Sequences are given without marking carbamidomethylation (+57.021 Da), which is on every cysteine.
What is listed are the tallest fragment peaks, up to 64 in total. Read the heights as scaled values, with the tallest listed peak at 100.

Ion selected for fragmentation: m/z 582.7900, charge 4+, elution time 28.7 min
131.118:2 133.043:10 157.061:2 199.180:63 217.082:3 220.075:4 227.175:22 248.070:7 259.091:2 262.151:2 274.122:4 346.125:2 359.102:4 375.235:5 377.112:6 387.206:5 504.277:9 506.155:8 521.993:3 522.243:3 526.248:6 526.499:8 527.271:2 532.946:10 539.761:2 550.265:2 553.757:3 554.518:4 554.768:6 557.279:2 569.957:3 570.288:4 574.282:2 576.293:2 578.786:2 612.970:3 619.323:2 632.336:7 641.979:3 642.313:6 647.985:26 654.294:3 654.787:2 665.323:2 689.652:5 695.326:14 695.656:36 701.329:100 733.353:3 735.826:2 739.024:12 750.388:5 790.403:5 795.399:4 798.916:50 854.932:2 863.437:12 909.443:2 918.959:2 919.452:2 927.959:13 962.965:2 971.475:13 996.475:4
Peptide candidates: {"LLCSEEPPRLHSNYQEISR": "99%"}
Precursor mass error: -0.8 ppm
Intensity explained: 80%
Bond coverage: 14 of 18
Observed mass: 2327.131 Da
Residues the ladder does not order: P8-H11, S18-R19
Labelled peaks: y17^3+ 701.329 | a2 199.180 | y13^2+ 798.916 | y16^3+ 647.985 | b2 227.175 | y15^2+ 927.959 | y16^2+ 971.475 | y14^2+ 863.437 | y18^3+ 739.024 | y13^3+ 532.946 | imm. C(cam) 133.043 | y4 504.277 | y17^4+ iso1 526.499 | int CSEE 506.155 | y5 632.336 | int CS 248.070 | int CSE 377.112 | y17^4+ 526.248 | y18^4+ iso1 554.768 | y13-NH3^2+ 790.403 | b3 387.206 | y12^2+ 750.388 | y3 375.235 | int CS-CO 220.075 | y6 795.399 | int LC 274.122 | y18^4+ 554.518 | int CSE-H2O 359.102 | y8 996.475 | int SE 217.082 | y15-NH3^2+ 919.452 | y14-NH3^2+ 854.932 | int SEE 346.125 | y2 262.151 | y7 909.443 | y15-H2O^2+ 918.959 | int EE 259.091 | y16-NH3^2+ 962.965

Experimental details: Sample details: run type: standard. The spectra were recorded with HCD fragmentation. Source: synthetic peptides.